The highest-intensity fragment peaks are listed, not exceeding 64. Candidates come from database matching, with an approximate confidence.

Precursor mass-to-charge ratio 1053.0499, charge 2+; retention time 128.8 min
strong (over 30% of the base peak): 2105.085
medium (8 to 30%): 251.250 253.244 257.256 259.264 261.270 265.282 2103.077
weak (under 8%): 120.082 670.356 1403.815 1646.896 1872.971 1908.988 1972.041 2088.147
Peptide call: [TMTpro]-FSMPGFK[TMTpro]GEGPEVD
How sure: 0.90
Mods: a TMTpro tag on the N-terminus and a TMTpro tag on K7
Formula: C83[13C]14H147N17[15N]4O28S
Calculated mass: 2104.0796 Da
Explained intensity: 50%
Backbone bonds with an ion: 5 of 13
Species: Cricetulus griseus
Precursor neutral mass: 2104.085 Da
Peptide ends: one end was not made by the enzyme
Stretches of unproven order: F1-M3, P4-K7, G8-G10, P11-E12
Marked peaks:
670.36,b3
1403.82,b7
1646.90,b10
1872.97,b12
1972.04,b13
2105.09,prec
120.08,F immonium

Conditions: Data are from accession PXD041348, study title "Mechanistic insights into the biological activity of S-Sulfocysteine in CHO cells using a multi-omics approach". In terms of species, the sample is from Cricetulus griseus. Sample details: run type: fraction series; strain: CHO-K1 GS; material: cells; extract: tryptic peptides, high pH reversed-phase fraction; fraction: fraction 3. Enzyme: trypsin. MS used: timsTOF Pro.